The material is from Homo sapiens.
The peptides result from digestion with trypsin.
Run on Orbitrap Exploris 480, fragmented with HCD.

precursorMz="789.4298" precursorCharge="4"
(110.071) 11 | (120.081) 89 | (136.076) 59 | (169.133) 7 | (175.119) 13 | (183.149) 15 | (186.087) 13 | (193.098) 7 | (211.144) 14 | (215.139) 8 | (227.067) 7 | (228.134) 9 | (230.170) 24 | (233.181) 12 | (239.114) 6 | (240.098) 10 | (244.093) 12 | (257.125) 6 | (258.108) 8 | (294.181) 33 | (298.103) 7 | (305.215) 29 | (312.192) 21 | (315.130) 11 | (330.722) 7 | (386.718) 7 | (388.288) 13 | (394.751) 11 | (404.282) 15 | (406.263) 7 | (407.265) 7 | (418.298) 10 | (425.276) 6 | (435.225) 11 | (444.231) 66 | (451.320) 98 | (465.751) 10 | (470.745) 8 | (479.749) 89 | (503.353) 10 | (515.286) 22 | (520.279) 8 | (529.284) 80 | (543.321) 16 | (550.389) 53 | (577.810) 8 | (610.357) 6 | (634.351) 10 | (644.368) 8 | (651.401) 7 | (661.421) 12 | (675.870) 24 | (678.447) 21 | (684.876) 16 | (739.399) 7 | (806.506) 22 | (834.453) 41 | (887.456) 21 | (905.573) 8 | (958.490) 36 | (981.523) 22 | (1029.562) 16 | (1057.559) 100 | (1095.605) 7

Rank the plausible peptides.
(tmtpro)-THTQDAVPLTLGQEFSGYVQQVK(tmtpro) (confidence 0.99)

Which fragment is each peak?
1057.559: b7; 451.320: y1; 479.749: b6²⁺; 120.081: imm. F; 529.284: b7²⁺; 444.231: b5²⁺; 136.076: imm. Y; 550.389: y2; 958.490: b6; 294.181: int PLT-H2O; 305.215: cleaved tag; 675.870: b10-H2O²⁺; 806.506: y4; 678.447: y3; 312.192: int PLT; 887.456: b5; 1029.562: a7; 543.321: b2; 684.876: b10²⁺; 183.149: int PL-CO; 211.144: int PL; 186.087: int GQ; 244.093: int QD; 661.421: y3-NH3; 110.071: imm. H; 435.225: b5-H2O²⁺; 315.130: int QDA; 634.351: b9²⁺; 240.098: int QE-H2O; 228.134: int VQ; 215.139: int LT; 258.108: int QE; 905.573: y5; 577.810: b8²⁺; 644.368: b3; 470.745: b6-H2O²⁺; 520.279: b7-H2O²⁺; 406.263: b1; 386.718: b4²⁺; 239.114: int HT; 257.125: int QQ; 610.357: int PLTLGQ; 425.276: int PLTL

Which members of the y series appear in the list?
y1, y2, y3, y4 and y5.

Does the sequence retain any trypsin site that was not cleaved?
Missed cleavages: none.

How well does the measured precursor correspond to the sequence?
The expected m/z is 789.4312, making the error -1.7 ppm.

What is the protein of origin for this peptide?
Fumarate hydratase, mitochondrial (FH, P07954), residues 234 to 256.